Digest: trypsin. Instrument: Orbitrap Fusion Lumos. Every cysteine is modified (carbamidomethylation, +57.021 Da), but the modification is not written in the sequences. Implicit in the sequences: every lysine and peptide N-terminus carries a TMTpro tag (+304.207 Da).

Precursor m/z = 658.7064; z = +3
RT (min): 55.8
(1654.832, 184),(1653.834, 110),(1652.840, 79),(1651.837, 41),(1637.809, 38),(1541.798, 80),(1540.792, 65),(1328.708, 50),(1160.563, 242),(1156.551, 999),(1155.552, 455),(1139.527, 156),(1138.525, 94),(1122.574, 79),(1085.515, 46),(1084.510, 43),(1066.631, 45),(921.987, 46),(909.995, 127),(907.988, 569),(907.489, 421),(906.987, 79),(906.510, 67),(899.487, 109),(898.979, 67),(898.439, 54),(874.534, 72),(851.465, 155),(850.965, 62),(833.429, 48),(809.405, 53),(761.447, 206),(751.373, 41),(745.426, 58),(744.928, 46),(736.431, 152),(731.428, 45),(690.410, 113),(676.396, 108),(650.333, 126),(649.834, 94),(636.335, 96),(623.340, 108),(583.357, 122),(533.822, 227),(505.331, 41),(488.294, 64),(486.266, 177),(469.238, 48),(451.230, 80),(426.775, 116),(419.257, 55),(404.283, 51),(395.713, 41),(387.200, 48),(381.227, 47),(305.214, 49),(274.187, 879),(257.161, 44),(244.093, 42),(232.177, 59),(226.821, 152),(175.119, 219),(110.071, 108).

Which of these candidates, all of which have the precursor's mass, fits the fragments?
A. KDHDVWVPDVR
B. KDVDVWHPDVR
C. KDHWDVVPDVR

(B)
Matching b and y ions: 7 for A, 12 for B and 7 for C.

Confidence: 99%
Annotated peaks:
110.07 → immonium H
175.12 → y1
257.16 → y2-NH3
274.19 → y2
305.21 → intact tag
426.78 → b2^2+
469.24 → y4-NH3
486.27 → y4
533.82 → b4^2+
583.36 → b5^2+
676.40 → b6^2+
744.93 → b7^2+
745.43 → b7^2+ iso1
809.41 → y6
850.97 → b9^2+
1066.63 → b4
1122.57 → y9